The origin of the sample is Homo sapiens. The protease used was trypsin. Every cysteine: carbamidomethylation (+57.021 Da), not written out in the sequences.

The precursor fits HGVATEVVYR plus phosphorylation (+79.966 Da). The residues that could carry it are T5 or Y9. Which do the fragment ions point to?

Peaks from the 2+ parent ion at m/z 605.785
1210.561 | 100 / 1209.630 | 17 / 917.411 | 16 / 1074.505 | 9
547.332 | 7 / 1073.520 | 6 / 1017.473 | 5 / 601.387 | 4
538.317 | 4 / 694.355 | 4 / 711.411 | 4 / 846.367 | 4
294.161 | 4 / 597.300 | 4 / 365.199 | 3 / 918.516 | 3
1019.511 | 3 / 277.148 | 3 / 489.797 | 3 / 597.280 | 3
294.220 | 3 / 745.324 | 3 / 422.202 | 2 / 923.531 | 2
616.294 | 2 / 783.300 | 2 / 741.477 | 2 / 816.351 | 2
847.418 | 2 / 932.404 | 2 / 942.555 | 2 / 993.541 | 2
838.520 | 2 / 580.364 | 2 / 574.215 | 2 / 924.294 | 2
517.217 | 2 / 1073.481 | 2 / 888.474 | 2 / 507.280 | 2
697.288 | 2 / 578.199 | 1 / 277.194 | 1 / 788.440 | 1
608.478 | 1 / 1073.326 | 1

There is a fit between y4 at 616.294, b7 at 694.355 and y5 at 745.324 and Y9, and none between y4 at 616.294, b7 at 694.355 and y5 at 745.324 and T5. Localized to Y9: HGVATEVVY(ph)R.

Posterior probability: 99%
Fragment assignments:
294.161,b3
365.199,b4
517.217,y3
597.280,p-NH3^2
616.294,y4
694.355,b7
745.324,y5
846.367,y6
917.411,y7
1073.520,y9
1210.561,p